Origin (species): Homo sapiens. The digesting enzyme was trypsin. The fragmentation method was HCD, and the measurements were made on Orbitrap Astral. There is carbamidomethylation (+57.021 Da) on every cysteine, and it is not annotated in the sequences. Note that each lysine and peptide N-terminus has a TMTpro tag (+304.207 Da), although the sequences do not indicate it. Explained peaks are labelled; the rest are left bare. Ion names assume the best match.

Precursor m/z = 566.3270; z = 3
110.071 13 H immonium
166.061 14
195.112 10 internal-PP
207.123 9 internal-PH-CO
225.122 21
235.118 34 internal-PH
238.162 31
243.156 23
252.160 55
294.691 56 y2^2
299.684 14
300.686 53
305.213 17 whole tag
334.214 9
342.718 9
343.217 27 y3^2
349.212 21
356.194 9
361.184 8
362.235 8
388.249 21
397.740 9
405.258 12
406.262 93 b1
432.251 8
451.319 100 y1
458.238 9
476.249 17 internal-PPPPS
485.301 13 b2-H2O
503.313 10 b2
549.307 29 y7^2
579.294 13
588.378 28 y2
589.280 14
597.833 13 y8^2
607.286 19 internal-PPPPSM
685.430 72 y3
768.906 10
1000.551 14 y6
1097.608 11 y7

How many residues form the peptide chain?
Peptide length = 10 residues.

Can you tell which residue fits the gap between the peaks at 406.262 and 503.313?
The peaks are 97.051 apart, matching proline (P) with residue mass 97.053.

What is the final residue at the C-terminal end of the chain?
Residue: lysine (K).

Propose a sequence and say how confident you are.
TPPPPSMPHK, 0.99

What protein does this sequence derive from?
Gamma-adducin (ADD3, Q9UEY8), residues 12 to 21.

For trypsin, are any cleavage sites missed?
Zero missed sites.